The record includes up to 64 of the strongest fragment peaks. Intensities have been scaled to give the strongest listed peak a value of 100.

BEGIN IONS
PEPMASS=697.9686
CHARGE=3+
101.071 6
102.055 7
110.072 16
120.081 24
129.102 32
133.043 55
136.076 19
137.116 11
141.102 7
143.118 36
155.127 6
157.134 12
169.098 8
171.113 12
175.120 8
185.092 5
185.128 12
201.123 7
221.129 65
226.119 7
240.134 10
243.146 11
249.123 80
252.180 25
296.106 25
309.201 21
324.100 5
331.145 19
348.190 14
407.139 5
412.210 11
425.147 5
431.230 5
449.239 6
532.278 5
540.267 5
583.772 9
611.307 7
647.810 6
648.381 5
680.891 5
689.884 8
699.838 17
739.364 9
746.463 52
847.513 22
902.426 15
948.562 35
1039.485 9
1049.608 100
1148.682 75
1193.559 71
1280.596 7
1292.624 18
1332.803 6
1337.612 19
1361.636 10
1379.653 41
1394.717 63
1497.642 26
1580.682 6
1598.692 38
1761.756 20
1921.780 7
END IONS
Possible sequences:
1. GLC(cam)YTC(cam)GSPGHYQAQC(cam)PK(+8) 0.99
Modified residues: carbamidomethylation on C3, carbamidomethylation on C6, carbamidomethylation on C16 and a heavy SILAC label on K18; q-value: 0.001; Precursor neutral mass: 2090.884 Da; Order taken from the database: G1-L2, P9-G10
Peaks accounted for: 101.071 immonium Q, 110.072 immonium H, 133.043 immonium C(cam), 136.076 immonium Y, 137.116 y1-18, 143.118 a2, 155.127 y1, 171.113 b2, 252.180 y2, 331.145 b3, 407.139 int C(cam)YT-18, 412.210 y3, 425.147 int C(cam)YT, 540.267 y4, 611.307 y5, 739.364 y6, 902.426 y7, 1039.485 y8, 1193.559 y10, 1280.596 y11, 1337.612 y12, 1497.642 y13, 1580.682 y14-18, 1598.692 y14, 1761.756 y15, 1921.780 y16

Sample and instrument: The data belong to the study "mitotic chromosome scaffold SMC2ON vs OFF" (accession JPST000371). Origin (species): Gallus gallus. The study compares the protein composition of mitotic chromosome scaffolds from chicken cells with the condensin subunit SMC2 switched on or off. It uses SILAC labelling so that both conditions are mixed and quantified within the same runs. Sample conditions: material: mitotic chromosome scaffold; silac mix: SMC2 on versus SMC2 off. Cleavage enzyme: trypsin. Instrument for these spectra: LTQ Orbitrap Velos.